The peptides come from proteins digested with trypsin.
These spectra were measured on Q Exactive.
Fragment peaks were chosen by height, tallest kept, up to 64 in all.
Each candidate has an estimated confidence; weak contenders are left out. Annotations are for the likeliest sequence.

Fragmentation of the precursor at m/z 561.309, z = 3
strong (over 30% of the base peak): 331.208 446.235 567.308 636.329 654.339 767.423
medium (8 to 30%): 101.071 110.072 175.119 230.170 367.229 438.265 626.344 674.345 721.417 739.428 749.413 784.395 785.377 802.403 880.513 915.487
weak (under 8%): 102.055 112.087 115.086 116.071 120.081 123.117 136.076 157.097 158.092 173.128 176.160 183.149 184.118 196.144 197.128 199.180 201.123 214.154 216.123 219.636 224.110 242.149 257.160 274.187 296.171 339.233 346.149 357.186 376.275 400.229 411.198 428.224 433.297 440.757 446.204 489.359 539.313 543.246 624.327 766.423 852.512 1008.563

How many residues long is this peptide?
It contains 13 residues.

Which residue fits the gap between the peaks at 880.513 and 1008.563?
The distance between the peaks is 128.050, which fits the residue mass of glutamine (Q), 128.059.

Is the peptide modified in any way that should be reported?
Yes: a TMT 6/10/11-plex tag on the N-terminus and deamidation on N10.

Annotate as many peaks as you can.
175.119	y1+ +R
274.187	y2+ +V
331.208	y3+ +G
446.235	y4+ +N(deam)
674.345	y6+ +LD
802.403	y7+ +Q
915.487	y8+ +L
367.229	b1+ +(tmt)-H
184.118	b1++
438.265	b2+ +A
219.636	b2++
567.308	b3+ +E
654.339	b4+ +S
767.423	b5+ +L
880.513	b6+ +L
440.757	b6++
1008.563	b7+ +Q
158.092	y1-NH3+
257.160	y2-NH3+
428.224	y4-H2O+
543.246	y5-H2O+
784.395	y7-H2O+
785.377	y7-NH3+
636.329	b4-H2O+
749.413	b5-H2O+
339.233	a1+
539.313	a3+
626.344	a4+
739.428	a5+
852.512	a6+
157.097	int(GV)
173.128	int(SL-CO)
201.123	int(SL)
214.154	int(LQ-CO)
242.149	int(LQ)
101.071	imm. Q
102.055	imm. E
110.072	imm. H
112.087	imm. R-NH3
230.170	intact tag

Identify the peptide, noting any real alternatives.
(tmt)-HAESLLQLDN(deam)GVR
Confidence in the match: 99%

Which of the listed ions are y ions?
y1, y2, y3, y4, y6, y7 and y8.